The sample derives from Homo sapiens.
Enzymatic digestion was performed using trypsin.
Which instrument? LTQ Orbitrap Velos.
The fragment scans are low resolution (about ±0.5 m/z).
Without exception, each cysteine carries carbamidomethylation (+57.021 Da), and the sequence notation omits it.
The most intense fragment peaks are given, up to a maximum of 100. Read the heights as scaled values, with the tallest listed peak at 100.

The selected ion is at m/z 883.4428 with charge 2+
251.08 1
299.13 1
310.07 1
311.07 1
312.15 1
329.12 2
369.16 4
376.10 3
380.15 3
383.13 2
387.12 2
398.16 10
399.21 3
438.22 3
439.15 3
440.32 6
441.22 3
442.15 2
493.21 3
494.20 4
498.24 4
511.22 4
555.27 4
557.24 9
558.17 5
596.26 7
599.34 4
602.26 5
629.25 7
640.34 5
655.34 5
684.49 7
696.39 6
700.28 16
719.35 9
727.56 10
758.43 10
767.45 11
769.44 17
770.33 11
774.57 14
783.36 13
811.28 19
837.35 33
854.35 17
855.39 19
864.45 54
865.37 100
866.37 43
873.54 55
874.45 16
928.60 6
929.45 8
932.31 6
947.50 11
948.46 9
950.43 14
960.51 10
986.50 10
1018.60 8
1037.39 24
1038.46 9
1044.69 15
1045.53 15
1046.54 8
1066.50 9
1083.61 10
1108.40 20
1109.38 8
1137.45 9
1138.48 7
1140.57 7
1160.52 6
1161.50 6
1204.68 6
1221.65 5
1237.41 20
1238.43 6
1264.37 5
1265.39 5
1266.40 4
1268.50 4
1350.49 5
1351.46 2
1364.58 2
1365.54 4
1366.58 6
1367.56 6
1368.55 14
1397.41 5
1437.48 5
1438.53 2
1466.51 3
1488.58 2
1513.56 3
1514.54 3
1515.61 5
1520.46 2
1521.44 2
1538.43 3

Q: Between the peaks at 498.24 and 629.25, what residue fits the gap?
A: The residue matching the gap of 131.01 is methionine (M), residue mass 131.04.

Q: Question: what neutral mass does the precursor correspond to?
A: The value is 1764.871 Da, the product of (m/z − 1.00728) and 2.

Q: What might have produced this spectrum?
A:
#1 SLQSLEASLHAMESTR(+6.02)	99%

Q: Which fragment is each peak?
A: {"837.35": "y7", "1037.39": "y9", "1108.40": "y10", "1237.41": "y11", "700.28": "y6", "950.43": "y8", "783.36": "y14^2+", "398.16": "b4-H2O", "1038.46": "y9 isotope", "719.35": "y13^2+", "1066.50": "b10", "1137.45": "b11", "929.45": "b9", "1109.38": "y10 isotope", "629.25": "y5", "1138.48": "b11 isotope", "1238.43": "y11 isotope", "932.31": "y8-H2O", "640.34": "b6-H2O", "498.24": "y4", "369.16": "y3", "511.22": "b5-H2O", "1268.50": "b12", "329.12": "b3", "311.07": "b3-H2O"}

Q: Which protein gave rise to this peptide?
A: Structural maintenance of chromosomes protein 3 (SMC3, Q9UQE7), residues 759 to 774.